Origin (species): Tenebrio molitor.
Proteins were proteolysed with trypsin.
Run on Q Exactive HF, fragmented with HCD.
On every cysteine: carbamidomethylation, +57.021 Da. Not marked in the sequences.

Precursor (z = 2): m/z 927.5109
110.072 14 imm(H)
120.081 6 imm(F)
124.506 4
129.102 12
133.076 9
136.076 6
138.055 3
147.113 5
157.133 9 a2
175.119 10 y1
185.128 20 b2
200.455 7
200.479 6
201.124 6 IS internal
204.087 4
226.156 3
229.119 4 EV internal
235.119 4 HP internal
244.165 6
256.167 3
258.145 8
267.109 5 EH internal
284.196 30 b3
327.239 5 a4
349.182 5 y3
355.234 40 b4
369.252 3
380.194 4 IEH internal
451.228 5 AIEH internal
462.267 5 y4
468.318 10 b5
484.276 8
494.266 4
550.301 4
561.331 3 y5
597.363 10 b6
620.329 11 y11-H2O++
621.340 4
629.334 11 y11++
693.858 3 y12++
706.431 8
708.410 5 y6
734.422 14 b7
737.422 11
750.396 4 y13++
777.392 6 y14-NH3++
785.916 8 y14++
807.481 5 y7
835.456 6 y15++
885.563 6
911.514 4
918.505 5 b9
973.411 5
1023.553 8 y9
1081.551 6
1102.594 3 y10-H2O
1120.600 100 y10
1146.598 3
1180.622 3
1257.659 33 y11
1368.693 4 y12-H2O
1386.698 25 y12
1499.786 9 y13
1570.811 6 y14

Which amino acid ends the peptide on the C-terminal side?
Arginine [R].

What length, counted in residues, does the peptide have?
17 residues.

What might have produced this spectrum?
AIVAIEHPSEVFVISSR
Est. probability: 0.99

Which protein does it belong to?
Small ribosomal subunit protein uS2 (GEV33_001008, A0A8J6LJZ3), residues 64 to 80; the same sequence is also encoded elsewhere (other genes: 1).